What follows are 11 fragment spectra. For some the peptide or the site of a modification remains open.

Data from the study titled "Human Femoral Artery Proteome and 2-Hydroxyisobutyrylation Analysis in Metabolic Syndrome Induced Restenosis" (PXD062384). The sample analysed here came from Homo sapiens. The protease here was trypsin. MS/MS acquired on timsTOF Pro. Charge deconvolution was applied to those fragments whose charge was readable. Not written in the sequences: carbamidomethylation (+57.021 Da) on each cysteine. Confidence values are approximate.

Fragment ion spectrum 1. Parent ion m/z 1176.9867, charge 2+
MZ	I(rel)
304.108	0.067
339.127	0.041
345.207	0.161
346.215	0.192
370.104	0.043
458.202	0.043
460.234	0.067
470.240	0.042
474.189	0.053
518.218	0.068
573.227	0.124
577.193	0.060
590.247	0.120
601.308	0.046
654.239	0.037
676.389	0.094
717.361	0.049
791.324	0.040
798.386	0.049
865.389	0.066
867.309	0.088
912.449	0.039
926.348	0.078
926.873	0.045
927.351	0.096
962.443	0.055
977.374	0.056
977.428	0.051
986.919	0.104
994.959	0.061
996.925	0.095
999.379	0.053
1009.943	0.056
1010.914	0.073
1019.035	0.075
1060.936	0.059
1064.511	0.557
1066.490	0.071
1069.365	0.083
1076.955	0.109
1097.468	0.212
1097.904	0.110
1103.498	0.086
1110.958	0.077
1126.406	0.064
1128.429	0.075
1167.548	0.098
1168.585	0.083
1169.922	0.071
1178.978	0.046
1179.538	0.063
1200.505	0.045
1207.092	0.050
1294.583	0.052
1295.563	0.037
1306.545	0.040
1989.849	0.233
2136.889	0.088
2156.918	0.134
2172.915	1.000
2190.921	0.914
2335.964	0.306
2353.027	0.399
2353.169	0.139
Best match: SEFCEENIEFWLACEDFK
Confidence: low
Alternatives: -
Measured neutral mass: 2351.959 Da
Labelled peaks: y15+ at 1989.849; y15-NH3++ at 986.919; y16+ at 2136.889; y7-NH3+ at 865.389

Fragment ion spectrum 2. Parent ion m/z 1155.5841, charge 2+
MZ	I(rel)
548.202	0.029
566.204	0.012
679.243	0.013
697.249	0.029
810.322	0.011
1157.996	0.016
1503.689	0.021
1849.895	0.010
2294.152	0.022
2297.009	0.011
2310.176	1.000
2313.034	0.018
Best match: LQGAHLTSILSHEEQMFVNR
Confidence: low
Alternatives: -
Measured neutral mass: 2309.154 Da
Labelled peaks: prec+ at 2310.176

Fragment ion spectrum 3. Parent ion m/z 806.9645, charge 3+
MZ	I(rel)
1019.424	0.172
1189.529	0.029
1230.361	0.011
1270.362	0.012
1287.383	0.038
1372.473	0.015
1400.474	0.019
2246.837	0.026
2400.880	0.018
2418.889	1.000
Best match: GDACDHDDDNDGIPDDKDNCR
Confidence: low
Alternatives: -
Measured neutral mass: 2417.872 Da
Labelled peaks: prec+ at 2418.889; y8+ at 1019.424; b12+ at 1287.383; y10+ at 1189.529; y19+ at 2246.837; b13+ at 1400.474; a13+ at 1372.473; b12-NH3+ at 1270.362; b11+ at 1230.361

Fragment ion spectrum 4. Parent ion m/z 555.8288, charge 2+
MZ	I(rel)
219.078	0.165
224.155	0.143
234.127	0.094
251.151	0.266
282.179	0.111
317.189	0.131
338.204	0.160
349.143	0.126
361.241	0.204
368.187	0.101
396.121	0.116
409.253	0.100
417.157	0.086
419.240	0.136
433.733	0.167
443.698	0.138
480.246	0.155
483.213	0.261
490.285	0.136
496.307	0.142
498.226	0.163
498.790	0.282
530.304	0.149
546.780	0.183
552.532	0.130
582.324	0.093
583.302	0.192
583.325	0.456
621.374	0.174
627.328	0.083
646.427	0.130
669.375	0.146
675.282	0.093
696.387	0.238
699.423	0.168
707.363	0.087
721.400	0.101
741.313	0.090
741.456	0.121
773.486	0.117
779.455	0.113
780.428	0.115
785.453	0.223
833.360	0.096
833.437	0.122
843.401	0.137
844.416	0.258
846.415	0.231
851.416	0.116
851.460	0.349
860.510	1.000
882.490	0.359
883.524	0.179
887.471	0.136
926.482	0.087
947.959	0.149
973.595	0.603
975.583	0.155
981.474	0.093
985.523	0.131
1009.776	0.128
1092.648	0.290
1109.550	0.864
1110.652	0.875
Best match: HISVLAETIK
Confidence: high
Alternatives: -
Measured neutral mass: 1109.643 Da
Labelled peaks: y8+ at 860.510; prec+ at 1110.652; y9+ at 973.595; b8+ at 851.460; b2+ at 251.151; y3+ at 361.241; b6+ at 621.374; b4-H2O+ at 419.240; y4+ at 490.285; b8-H2O+ at 833.437; y7+ at 773.486

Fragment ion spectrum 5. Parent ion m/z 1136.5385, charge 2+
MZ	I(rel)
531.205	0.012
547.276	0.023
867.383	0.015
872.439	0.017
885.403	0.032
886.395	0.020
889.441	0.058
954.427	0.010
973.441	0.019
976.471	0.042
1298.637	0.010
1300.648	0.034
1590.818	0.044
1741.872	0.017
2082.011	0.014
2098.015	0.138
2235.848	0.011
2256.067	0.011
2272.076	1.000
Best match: SSPGDSPSAVSPNLSPSASPTSSR
Confidence: fairly high
Alternatives: -
Measured neutral mass: 2271.062 Da
Labelled peaks: prec+ at 2272.076; y22+ at 2098.015; y9+ at 889.441; y10+ at 976.471; y13+ at 1300.648; b10+ at 885.403; y5+ at 547.276; y18+ at 1741.872; b10-H2O+ at 867.383; b6+ at 531.205; b11-H2O+ at 954.427

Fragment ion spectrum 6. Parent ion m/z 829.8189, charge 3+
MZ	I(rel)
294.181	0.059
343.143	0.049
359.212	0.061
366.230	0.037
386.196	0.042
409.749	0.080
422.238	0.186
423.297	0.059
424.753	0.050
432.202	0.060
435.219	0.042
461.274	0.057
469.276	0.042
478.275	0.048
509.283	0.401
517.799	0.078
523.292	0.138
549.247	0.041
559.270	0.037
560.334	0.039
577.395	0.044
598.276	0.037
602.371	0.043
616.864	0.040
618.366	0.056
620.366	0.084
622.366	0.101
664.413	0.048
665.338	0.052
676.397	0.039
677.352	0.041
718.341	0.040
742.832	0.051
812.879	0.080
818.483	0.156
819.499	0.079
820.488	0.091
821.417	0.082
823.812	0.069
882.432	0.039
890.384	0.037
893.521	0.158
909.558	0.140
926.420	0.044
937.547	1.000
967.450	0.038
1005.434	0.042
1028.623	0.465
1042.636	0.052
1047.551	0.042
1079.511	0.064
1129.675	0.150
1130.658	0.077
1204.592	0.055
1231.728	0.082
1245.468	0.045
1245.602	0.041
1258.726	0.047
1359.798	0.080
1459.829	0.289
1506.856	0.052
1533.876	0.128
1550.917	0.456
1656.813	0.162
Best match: RPIPISTTAPPVQTPLPVIPHQK
Confidence: fairly high
Alternatives: -
Measured neutral mass: 2486.435 Da
Labelled peaks: b9+ at 937.547; y9+ at 1028.623; y14+ at 1550.917; y4+ at 509.283; b14+ at 1459.829; int PPVQ at 422.238; y7+ at 818.483; y10+ at 1129.675; y14-NH3+ at 1533.876; y5+ at 622.366; y11-H2O++ at 620.366; y7++ at 409.749; b10++ at 517.799; prec-H2O+++ at 823.812; int LPVI at 423.297; int PPV at 294.181; b8-H2O++ at 424.753; b6+ at 664.413; b9++ at 469.276

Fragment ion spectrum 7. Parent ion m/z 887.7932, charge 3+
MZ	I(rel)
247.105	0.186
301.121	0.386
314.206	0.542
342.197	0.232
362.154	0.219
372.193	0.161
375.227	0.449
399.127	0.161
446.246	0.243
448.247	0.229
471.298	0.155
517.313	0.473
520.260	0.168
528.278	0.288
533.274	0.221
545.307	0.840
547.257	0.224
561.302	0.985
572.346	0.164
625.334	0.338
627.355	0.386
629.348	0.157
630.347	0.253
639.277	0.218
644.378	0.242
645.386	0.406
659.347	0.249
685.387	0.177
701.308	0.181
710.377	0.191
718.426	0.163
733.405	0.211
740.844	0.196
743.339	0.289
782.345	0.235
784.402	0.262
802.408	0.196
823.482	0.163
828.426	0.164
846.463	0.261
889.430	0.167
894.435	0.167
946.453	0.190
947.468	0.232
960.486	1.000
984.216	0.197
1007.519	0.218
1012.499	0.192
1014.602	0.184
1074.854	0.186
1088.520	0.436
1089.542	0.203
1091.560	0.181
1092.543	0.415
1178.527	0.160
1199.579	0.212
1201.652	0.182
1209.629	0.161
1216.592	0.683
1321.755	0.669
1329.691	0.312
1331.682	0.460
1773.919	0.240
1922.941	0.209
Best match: GLFQVVSGGM[Oxidation]VLQLQQGDQVWVEK
Confidence: fairly high
Alternatives: -
Measured neutral mass: 2660.358 Da
Labelled peaks: y8+ at 960.486; y4+ at 561.302; b5+ at 545.307; y10+ at 1216.592; a5+ at 517.313; y3+ at 375.227; y9+ at 1088.520; b6-NH3+ at 627.355; y11+ at 1329.691; b5-NH3+ at 528.278; b4+ at 446.246; b6+ at 644.378; y10-NH3+ at 1199.579; b11+ at 1091.560; b9-NH3+ at 828.426

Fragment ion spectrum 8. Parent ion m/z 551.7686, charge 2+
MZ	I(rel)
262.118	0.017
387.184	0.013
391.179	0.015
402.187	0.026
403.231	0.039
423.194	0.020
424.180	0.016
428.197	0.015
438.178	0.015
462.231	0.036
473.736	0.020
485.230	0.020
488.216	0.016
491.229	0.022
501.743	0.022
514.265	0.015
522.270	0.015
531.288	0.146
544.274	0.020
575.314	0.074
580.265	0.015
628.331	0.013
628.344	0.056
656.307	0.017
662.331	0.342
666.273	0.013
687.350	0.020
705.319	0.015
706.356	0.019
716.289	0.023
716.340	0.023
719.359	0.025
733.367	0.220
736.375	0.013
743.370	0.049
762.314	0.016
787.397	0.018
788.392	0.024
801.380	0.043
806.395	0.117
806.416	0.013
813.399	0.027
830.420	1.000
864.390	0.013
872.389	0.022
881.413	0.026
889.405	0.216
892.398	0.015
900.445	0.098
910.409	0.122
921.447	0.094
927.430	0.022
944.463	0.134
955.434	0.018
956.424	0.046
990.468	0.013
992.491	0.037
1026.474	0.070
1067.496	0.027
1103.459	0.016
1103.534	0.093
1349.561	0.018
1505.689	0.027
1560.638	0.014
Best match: SANPAMQLDR
Confidence: high
Alternatives: -
Measured neutral mass: 1101.523 Da
Labelled peaks: y7+ at 830.420; y5+ at 662.331; y6+ at 733.367; y4+ at 531.288; y8+ at 944.463; b9-H2O+ at 910.409; y3+ at 403.231; b8+ at 813.399; y6-NH3+ at 716.340; y8-NH3+ at 927.430; int PAMQLD at 656.307; int MQLD at 488.216; b5-NH3+ at 424.180; int PAMQ at 428.197; y4-NH3+ at 514.265

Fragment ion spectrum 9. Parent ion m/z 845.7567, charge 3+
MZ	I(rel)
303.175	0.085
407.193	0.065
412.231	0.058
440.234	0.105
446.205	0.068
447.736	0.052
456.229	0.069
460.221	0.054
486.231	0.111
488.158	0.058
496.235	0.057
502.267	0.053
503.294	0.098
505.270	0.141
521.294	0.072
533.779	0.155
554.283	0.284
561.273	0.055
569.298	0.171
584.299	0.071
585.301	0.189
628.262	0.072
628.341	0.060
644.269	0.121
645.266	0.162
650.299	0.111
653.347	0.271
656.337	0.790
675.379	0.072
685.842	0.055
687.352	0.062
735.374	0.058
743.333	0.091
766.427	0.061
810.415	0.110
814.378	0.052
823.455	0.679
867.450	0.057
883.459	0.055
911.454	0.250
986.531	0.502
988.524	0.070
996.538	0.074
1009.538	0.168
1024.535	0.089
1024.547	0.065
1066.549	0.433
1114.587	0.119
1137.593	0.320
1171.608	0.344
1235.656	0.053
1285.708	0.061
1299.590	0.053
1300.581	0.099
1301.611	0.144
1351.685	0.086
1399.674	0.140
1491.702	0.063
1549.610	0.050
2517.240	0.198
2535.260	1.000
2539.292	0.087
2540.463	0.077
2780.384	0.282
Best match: VDRDVAPGTLCDVAGWGIVNHAGR
Confidence: high
Alternatives: -
Measured neutral mass: 2534.248 Da
Labelled peaks: prec+ at 2535.260; b6+ at 656.337; y8+ at 823.455; y10+ at 1066.549; y11+ at 1137.593; y5+ at 554.283; y6+ at 653.347; b9+ at 911.454; b5+ at 585.301; y11++ at 569.298; y9+ at 1009.538; y10++ at 533.779; y9++ at 505.270; int PGTLCD at 644.269; b12++ at 650.299; b4+ at 486.231; b8+ at 810.415; y4+ at 440.234; y13+ at 1351.685; y3+ at 303.175; b9++ at 456.229; b10+ at 1024.547; y7+ at 766.427; a6+ at 628.341; y8++ at 412.231; b7-H2O+ at 735.374; a9+ at 883.459; b12+ at 1299.590

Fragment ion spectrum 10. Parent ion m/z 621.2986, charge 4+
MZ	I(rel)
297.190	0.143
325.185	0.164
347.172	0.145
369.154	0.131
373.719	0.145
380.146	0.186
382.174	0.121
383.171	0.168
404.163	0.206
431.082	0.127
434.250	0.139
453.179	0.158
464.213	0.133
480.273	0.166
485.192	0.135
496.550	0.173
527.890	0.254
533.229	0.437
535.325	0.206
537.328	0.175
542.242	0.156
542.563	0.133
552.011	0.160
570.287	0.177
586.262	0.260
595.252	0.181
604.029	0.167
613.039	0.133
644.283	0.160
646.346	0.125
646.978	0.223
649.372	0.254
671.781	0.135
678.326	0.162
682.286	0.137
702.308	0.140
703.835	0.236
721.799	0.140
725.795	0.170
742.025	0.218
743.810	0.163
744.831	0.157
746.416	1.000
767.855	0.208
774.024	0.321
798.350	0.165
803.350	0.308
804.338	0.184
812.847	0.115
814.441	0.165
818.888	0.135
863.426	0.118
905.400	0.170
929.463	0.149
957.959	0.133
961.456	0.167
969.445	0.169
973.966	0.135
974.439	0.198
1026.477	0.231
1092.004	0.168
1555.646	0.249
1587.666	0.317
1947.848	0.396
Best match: FNHEQHEYYHTHIPNIFQK
Confidence: low
Alternatives: -
Measured neutral mass: 2481.165 Da
Labelled peaks: y6+ at 746.416; b15+ at 1947.848; b12-H2O++ at 803.350; y5+ at 649.372; y4+ at 535.325; b15++ at 974.439; y5++ at 325.185; b11++ at 743.810; b7-NH3++ at 453.179; y6++ at 373.719

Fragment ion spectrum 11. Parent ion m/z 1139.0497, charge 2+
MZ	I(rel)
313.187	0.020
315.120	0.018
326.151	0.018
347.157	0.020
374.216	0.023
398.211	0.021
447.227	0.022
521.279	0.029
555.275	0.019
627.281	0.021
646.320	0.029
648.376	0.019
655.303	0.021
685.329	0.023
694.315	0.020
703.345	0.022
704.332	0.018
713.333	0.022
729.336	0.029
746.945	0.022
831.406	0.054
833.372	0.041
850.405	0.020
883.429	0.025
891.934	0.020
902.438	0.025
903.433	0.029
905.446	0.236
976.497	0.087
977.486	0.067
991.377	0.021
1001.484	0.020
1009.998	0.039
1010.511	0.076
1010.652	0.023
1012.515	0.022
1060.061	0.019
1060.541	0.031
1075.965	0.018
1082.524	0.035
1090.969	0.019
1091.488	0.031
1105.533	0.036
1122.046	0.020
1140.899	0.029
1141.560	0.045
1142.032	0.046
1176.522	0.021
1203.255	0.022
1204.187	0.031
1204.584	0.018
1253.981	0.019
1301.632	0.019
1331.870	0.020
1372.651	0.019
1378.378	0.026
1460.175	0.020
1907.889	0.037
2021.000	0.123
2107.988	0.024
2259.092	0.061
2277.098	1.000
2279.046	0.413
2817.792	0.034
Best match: GLGAAEFGGAAGNVEAPGETFAQR
Confidence: fairly high
Alternatives: -
Measured neutral mass: 2276.085 Da
Labelled peaks: prec+ at 2277.098; y8+ at 905.446; y9+ at 976.497; b10+ at 831.406; y19+ at 1907.889; y10+ at 1105.533; y4+ at 521.279; b7+ at 646.320; b11+ at 902.438; y3+ at 374.216; b8-H2O+ at 685.329; b8+ at 703.345; b15+ at 1301.632; b16+ at 1372.651; y11+ at 1204.584